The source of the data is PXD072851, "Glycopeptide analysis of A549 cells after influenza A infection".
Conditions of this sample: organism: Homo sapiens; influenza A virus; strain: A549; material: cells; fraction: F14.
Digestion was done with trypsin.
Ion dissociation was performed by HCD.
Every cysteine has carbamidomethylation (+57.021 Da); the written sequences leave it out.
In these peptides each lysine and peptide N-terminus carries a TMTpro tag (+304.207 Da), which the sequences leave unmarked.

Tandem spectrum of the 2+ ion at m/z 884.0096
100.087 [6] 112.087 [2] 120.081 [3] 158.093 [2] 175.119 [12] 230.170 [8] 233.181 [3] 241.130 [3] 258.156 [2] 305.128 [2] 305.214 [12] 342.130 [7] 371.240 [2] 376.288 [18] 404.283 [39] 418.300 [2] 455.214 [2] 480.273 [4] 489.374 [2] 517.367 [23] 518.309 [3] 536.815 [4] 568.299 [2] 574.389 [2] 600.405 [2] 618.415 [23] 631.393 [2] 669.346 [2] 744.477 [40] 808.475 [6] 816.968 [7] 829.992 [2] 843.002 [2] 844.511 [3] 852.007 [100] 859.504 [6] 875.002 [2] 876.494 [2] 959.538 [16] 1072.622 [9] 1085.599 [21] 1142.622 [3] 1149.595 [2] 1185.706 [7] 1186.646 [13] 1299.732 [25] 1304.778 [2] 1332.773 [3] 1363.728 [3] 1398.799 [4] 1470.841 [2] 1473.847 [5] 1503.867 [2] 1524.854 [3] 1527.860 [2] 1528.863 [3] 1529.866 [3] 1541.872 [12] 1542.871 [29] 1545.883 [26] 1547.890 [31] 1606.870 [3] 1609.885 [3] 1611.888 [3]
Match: VITPEDLLFLM[Oxidation]R (confidence 99%)
Mods: oxidation on M11; Calculated mass: 1765.9973 Da; Error: +4.2 ppm; Intensity explained: 70%; Bond coverage: 9 of 11; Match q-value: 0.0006; Source protein: Transcription initiation protein SPT3 homolog (SUPT3H, O75486); Residues: 77-88; Organism: Homo sapiens; Precursor neutral mass: 1766.005 Da
Marked peaks:
100.087 [6](n/a) 112.087 [2](Imm-R-NH3) 120.081 [3](Imm-F) 158.093 [2](y1-NH3) 175.119 [12](y1) 230.170 [8](n/a) 233.181 [3](n/a) 241.130 [3](n/a) 258.156 [2](y2-CH4SO) 305.128 [2](y2-NH3) 305.214 [12](whole tag) 342.130 [7](PED internal) 371.240 [2](y3-CH4SO) 376.288 [18](a1) 404.283 [39](b1) 418.300 [2](n/a) 455.214 [2](PEDL internal) 480.273 [4](n/a) 489.374 [2](a2) 517.367 [23](b2) 518.309 [3](y4-CH4SO) 536.815 [4](n/a) 568.299 [2](PEDLL internal) 574.389 [2](n/a) 600.405 [2](b3-H2O) 618.415 [23](b3) 631.393 [2](y5-CH4SO) 669.346 [2](n/a) 744.477 [40](y6-CH4SO) 808.475 [6](y6) 816.968 [7](n/a) 829.992 [2](n/a) 843.002 [2](n/a) 844.511 [3](b5) 852.007 [100](precursor-CH4SO^2+) 859.504 [6](y7-CH4SO) 875.002 [2](precursor-H2O^2+) 876.494 [2](n/a) 959.538 [16](b6) 1072.622 [9](b7) 1085.599 [21](y9-CH4SO) 1142.622 [3](n/a) 1149.595 [2](y9) 1185.706 [7](b8) 1186.646 [13](y10-CH4SO) 1299.732 [25](y11-CH4SO) 1304.778 [2](a9) 1332.773 [3](b9) 1363.728 [3](y11) 1398.799 [4](n/a) 1470.841 [2](n/a) 1473.847 [5](n/a) 1503.867 [2](n/a) 1524.854 [3](n/a) 1527.860 [2](n/a) 1528.863 [3](n/a) 1529.866 [3](n/a) 1541.872 [12](n/a) 1542.871 [29](n/a) 1545.883 [26](n/a) 1547.890 [31](n/a) 1606.870 [3](n/a) 1609.885 [3](n/a) 1611.888 [3](n/a)